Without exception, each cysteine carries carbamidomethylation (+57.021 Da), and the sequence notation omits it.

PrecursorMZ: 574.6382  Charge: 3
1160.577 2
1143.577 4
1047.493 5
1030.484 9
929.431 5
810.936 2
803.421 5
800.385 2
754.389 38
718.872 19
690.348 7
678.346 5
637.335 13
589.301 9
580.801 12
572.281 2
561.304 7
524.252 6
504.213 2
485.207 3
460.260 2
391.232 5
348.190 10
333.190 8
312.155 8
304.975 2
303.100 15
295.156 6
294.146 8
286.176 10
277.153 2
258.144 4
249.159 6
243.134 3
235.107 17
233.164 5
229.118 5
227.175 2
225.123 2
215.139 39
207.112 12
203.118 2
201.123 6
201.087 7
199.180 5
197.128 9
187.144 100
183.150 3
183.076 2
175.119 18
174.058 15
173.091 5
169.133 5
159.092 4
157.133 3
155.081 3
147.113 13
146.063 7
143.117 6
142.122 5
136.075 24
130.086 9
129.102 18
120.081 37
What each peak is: 175.12 = y1 +R | 460.26 = y3 +RE | 589.30 = y4 +E | 295.16 = y4 2+ | 1047.49 = y8 | 524.25 = y8 2+ | 1160.58 = y9 +I | 580.80 = y9 2+ | 637.34 = y10 2+ +I | 718.87 = y11 2+ +Y | 754.39 = y12 2+ +A | 810.94 = y13 2+ +L | 215.14 = b2 +TL | 286.18 = b3 +A | 572.28 = y4-NH3 | 800.39 = y6-NH3 | 929.43 = y7-NH3 | 1030.48 = y8-NH3 | 1143.58 = y9-NH3 | 197.13 = b2-H2O | 187.14 = a2 | 199.18 = internal II-CO | 201.12 = internal LD-CO | 207.11 = internal AY-CO | 225.12 = internal EL-H2O | 227.18 = internal II | 229.12 = internal LD | 235.11 = internal AY | 243.13 = internal EL | 249.16 = internal YI-CO | 277.15 = internal YI | 348.19 = internal LAY | 136.08 = immonium Y
Ranked matches: {"TLAYIITELDERER": "very high"}
Elemental formula: C75H124N20O26; Monoisotopic mass: 1720.8996 Da; Precursor mass error: -3.9 ppm; Source protein: V-type proton ATPase subunit D (Atp6v1d, P57746); Protein positions: 183-196; Organism: Mus musculus; Observed mass: 1720.893 Da

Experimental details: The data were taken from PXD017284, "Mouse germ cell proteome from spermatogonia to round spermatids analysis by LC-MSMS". Sample origin: Mus musculus. Sample details: material: male germ cells; time: round spermatids; fraction: fraction 1. For digestion, trypsin was used. The instrument was Q Exactive HF, and the fragmentation method was HCD.